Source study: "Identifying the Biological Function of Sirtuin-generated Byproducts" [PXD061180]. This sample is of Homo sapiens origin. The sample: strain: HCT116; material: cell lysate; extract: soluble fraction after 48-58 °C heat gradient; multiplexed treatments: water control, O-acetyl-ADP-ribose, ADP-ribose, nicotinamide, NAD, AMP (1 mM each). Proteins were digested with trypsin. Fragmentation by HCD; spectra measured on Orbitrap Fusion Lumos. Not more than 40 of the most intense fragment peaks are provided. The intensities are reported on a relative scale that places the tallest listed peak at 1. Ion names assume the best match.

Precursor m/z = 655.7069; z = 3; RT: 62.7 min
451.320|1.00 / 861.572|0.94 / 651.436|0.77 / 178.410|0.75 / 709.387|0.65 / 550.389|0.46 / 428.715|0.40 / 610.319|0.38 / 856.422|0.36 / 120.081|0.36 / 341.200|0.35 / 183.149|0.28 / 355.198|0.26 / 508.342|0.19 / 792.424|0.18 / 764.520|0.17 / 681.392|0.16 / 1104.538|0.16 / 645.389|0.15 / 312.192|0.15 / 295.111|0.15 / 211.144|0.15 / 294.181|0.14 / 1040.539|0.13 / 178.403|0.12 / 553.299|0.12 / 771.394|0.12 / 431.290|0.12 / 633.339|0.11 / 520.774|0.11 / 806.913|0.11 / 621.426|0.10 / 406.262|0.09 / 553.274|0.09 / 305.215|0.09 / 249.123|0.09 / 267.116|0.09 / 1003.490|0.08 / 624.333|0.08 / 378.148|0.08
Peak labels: 120.081 immonium F | 183.149 internal-PL-CO | 211.144 internal-PL | 249.123 internal-FT | 267.116 internal-M[Oxidation]F-CO | 294.181 internal-TPL-H2O | 295.111 internal-M[Oxidation]F | 305.215 whole tag | 312.192 internal-TPL | 406.262 b1 | 431.290 y5²⁺ | 451.320 y1 | 550.389 y2 | 553.299 b2 | 610.319 b3 | 645.389 b4-CH4SO | 651.436 y3 | 681.392 a4 | 709.387 b4 | 764.520 y4 | 792.424 b5-CH4SO | 856.422 b5 | 861.572 y5 | 1003.490 b6 | 1040.539 b7-CH4SO | 1104.538 b7
Sequence: [TMTpro]-TM[Oxidation]GVM[Oxidation]FTPLTVK[TMTpro]
Probability correct: 99%
Other candidates: none close
Theoretical neutral mass: 1964.0972 Da
Mass error: +0.9 ppm
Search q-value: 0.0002
Organism: Homo sapiens
Precursor neutral mass: 1964.099 Da
Stretches of unproven order: none